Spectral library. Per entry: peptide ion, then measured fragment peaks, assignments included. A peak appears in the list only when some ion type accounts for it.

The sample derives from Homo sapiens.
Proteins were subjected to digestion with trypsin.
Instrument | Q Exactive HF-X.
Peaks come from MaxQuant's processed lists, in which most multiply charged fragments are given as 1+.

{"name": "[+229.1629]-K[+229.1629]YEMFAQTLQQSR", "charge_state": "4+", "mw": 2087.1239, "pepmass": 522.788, "mass": [101.071, 120.081, 136.076, 158.093, 175.120, 230.171, 262.152, 373.184, 390.211, 501.241, 518.270, 631.354, 732.402, 851.542, 879.537], "relInt": [95, 259, 999, 90, 272, 272, 465, 81, 94, 67, 279, 117, 95, 92, 619], "assignment": ["imm. Q", "imm. F", "imm. Y", "y1-NH3", "y1", "whole tag", "y2", "y3-NH3", "y3", "y4-NH3", "y4", "y5", "y6", "a3", "b3"]}
How sure: almost certain

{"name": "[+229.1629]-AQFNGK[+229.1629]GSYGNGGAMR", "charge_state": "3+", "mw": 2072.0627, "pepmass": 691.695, "mass": [104.053, 112.087, 136.076, 158.093, 175.120, 230.171, 273.213, 289.134, 301.208, 429.267, 576.336, 662.305, 969.423, 1076.665, 1104.659, 1220.720, 1248.713, 1639.865, 1679.865, 1696.888, 1767.924], "relInt": [89, 110, 151, 156, 672, 999, 218, 131, 362, 307, 94, 112, 221, 88, 104, 102, 135, 132, 94, 292, 173], "assignment": ["imm. M", "imm. R-NH3", "imm. Y", "y1-NH3", "y1", "whole tag", "a1", "y2-NH3", "b1", "b2", "b3", "y7", "y10", "a6", "b6", "a8", "b8", "b12", "b13-NH3", "b13", "b14"]}
How sure: almost certain

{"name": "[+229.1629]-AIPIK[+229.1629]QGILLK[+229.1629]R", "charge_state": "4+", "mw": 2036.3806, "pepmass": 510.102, "mass": [175.120, 230.171, 273.213, 301.208, 386.297, 414.293, 515.352, 624.431, 741.520, 928.654, 981.689, 1056.712, 1109.748, 1166.770, 1251.860, 1279.853, 1392.938, 1607.081, 1624.108, 1737.194, 2037.395], "relInt": [106, 205, 26, 102, 32, 175, 32, 16, 26, 16, 73, 23, 34, 138, 34, 48, 35, 15, 291, 44, 999], "assignment": ["y1", "whole tag", "a1", "b1", "a2", "b2", "y2-NH3", "b4", "y4-NH3", "y6", "b5", "y7", "b6", "b7", "a8", "b8", "b9", "y10-NH3", "y10", "y11", "prec"]}
How sure: almost certain